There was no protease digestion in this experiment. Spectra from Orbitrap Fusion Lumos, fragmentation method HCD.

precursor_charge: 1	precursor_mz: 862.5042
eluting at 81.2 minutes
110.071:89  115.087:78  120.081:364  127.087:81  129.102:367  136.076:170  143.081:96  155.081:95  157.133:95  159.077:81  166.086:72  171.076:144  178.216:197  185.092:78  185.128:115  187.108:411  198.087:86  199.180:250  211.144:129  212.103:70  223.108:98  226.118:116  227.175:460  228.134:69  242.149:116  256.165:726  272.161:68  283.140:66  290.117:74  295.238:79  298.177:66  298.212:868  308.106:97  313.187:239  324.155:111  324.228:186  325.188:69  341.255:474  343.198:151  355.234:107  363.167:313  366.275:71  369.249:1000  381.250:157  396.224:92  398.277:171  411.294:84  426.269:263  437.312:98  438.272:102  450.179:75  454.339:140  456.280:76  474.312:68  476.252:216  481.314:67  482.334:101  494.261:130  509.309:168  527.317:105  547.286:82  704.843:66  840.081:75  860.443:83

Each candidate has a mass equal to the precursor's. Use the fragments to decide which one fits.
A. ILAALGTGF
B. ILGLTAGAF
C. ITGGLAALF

Answer: A

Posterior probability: 99%
Peaks accounted for:
ion	m/z
F immonium	120.081
y(1)	166.086
a(2)	199.180
y(2)	223.108
b(2)	227.175
internal-ALG	242.149
internal-LAA	256.165
internal-LGT	272.161
b(3)	298.212
internal-AALG	313.187
y(3)	324.155
a(4)	341.255
internal-ALGT	343.198
y(4)-H2O	363.167
b(4)	369.249
a(5)	454.339
y(5)-H2O	476.252
b(5)	482.334
y(5)	494.261
y(6)-H2O	547.286